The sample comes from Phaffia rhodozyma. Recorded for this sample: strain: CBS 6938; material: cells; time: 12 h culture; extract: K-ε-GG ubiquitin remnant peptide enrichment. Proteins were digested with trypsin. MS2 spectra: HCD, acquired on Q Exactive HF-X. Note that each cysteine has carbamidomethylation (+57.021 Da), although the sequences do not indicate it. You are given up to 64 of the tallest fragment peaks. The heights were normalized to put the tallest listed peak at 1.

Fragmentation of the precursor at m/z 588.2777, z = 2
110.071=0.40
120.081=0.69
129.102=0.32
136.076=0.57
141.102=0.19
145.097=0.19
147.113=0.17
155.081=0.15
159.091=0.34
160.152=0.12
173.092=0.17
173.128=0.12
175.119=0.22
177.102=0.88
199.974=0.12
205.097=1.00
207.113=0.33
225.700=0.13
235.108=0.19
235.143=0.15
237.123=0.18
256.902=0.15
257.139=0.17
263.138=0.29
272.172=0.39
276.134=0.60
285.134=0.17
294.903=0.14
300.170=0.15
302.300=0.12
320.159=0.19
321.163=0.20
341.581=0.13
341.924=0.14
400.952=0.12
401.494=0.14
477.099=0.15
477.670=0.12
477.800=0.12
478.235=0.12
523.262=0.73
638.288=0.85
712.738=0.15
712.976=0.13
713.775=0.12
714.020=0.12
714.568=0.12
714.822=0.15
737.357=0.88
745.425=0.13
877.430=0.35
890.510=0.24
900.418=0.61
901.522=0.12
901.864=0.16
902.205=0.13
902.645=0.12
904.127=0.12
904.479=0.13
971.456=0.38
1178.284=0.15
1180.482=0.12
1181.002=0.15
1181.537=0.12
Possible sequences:
1. GFAYVDFSNR (99%)
Modifications: none; Calculated mass: 1174.5407 Da; Precursor error: +0.1 ppm; Bond coverage: 6 of 9; Protein match: Nuclear localization sequence binding protein (A0A0F7SP83); Location: 246-255; Observed mass: 1174.541 Da
Assigned peaks:
175.119,y1
523.262,y4
638.288,y5
737.357,y6
900.418,y7
971.456,y8
205.097,b2
276.134,b3
177.102,a2
207.113,AY-CO internal
235.108,AY internal
235.143,YV-CO internal
263.138,YV internal
120.081,imm. F
136.076,imm. Y